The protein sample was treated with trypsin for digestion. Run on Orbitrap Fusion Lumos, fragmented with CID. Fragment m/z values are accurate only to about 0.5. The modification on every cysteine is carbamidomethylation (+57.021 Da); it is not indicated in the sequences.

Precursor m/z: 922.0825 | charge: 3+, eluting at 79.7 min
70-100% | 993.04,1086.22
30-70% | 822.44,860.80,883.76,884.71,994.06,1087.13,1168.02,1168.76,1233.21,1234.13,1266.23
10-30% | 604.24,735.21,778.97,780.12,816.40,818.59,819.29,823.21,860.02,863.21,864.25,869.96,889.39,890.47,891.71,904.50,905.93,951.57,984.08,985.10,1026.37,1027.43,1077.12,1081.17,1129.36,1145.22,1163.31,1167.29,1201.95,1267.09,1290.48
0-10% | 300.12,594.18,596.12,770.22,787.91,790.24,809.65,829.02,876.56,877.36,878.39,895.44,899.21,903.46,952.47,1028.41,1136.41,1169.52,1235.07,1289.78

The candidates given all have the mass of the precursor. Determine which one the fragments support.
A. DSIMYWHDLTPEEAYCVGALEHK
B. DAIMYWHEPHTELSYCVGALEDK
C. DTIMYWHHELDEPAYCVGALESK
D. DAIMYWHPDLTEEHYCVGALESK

DAIMYWHPDLTEEHYCVGALESK (D).

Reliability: near certain, 99%
Peaks accounted for: 604.24 (y6), 863.21 (y8), 1026.37 (y9), 1163.31 (y10), 818.59 (y14²⁺), 993.04 (y17²⁺), 1086.22 (y18²⁺), 1168.02 (y19²⁺), 1233.21 (y20²⁺), 822.44 (y20³⁺), 1289.78 (y21²⁺), 883.76 (y22³⁺), 300.12 (b3), 594.18 (b5), 1129.36 (b9), 869.96 (b14²⁺), 951.57 (b15²⁺), 1081.17 (b17²⁺), 1145.22 (b19²⁺), 1201.95 (b20²⁺), 1266.23 (b21²⁺), 899.21 (b7-H2O), 860.80 (b14-H2O²⁺), 1027.43 (y9 iso1)